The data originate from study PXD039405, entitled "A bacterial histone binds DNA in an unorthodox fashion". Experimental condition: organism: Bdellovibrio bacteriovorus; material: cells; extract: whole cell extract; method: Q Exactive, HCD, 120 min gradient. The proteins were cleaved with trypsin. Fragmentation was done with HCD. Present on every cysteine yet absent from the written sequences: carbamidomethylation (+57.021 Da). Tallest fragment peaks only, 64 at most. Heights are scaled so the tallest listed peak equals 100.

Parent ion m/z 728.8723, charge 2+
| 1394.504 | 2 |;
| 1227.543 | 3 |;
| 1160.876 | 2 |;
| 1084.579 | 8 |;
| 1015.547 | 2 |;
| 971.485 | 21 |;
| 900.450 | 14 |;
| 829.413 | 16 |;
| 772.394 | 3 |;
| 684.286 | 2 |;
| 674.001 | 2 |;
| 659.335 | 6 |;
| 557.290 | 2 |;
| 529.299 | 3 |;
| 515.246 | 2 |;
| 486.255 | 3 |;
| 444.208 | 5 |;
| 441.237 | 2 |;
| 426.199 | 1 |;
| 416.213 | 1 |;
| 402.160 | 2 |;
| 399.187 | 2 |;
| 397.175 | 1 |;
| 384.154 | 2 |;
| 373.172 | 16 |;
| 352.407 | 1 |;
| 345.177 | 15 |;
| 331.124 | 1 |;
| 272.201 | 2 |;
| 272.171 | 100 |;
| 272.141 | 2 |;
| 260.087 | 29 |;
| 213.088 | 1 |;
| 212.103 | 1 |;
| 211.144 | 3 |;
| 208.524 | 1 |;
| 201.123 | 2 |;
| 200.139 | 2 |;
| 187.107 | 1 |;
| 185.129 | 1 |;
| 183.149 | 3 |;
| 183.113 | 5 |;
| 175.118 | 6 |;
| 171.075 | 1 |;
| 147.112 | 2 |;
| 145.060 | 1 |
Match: SGDIIAAGGATGVDPR (almost certain)
Calculated monoisotopic mass: 1455.7318 Da; Precursor error: -1.2 ppm; Matched intensity: 78%; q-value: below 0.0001; Protein: Uncharacterized protein (Bd2530, Q6MK80); Location: 262-277; Organism: Bdellovibrio bacteriovorus; Precursor neutral mass: 1455.730 Da
Ion assignments: 175.118 -> y1; 272.171 -> y2; 772.394 -> y8; 829.413 -> y9; 900.450 -> y10; 1084.579 -> y12; 145.060 -> b2; 260.087 -> b3; 373.172 -> b4; 486.255 -> b5; 557.290 -> b6; 971.485 -> b12; 345.177 -> a4; 529.299 -> a6; 185.129 -> int(IA); 213.088 -> int(DP)